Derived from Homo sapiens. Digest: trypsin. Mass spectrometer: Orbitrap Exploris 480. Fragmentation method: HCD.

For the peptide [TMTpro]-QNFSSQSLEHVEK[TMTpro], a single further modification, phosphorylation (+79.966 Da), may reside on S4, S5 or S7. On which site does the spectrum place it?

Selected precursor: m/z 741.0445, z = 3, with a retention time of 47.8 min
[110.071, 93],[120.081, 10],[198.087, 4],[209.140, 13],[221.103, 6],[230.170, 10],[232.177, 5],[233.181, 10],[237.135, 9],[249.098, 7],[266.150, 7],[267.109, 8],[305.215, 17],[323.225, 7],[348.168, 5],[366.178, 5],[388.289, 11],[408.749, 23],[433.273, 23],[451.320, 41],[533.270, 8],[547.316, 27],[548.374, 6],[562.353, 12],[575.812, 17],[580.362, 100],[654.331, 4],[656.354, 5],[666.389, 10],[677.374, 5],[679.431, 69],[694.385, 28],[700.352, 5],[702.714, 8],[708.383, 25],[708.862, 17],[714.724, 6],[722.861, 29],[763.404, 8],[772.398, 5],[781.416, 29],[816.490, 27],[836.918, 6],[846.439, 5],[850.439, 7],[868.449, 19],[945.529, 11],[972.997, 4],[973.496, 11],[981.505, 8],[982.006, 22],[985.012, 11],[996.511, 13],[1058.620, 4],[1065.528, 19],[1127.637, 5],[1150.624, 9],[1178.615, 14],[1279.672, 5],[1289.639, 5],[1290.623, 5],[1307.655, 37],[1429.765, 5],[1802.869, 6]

S7, not S5, is consistent with b(5) at 868.449 and b(6) at 996.511. Judged by b(4) at 781.416, b(5) at 868.449 and b(6) at 996.511, the fit is to S7 and not to S4. The site turns out to be S7: [TMTpro]-QNFSSQS[Phospho]LEHVEK[TMTpro].

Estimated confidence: 0.99
Annotation: 110.071 [immonium H]; 120.081 [immonium F]; 209.140 [HV-CO internal]; 237.135 [HV internal]; 249.098 [EH-H2O internal]; 267.109 [EH internal]; 305.215 [intact tag]; 348.168 [EHV-H2O internal]; 366.178 [EHV internal]; 408.749 [y(4)²⁺]; 433.273 [b(1)]; 451.320 [y(1)]; 547.316 [b(2)]; 562.353 [y(2)-H2O]; 580.362 [y(2)]; 666.389 [a(3)]; 679.431 [y(3)]; 694.385 [b(3)]; 708.383 [precursor-H3PO4³⁺]; 722.861 [b(10)-H3PO4²⁺]; 763.404 [b(4)-H2O]; 772.398 [b(11)-H3PO4²⁺]; 781.416 [b(4)]; 816.490 [y(4)]; 836.918 [b(12)-H3PO4²⁺]; 850.439 [b(5)-H2O]; 868.449 [b(5)]; 945.529 [y(5)]; 996.511 [b(6)]; 1058.620 [y(6)]; 1065.528 [b(7)-H3PO4]; 1127.637 [y(7)-H3PO4]; 1178.615 [b(8)-H3PO4]; 1307.655 [b(9)-H3PO4]; 1429.765 [y(10)-H3PO4]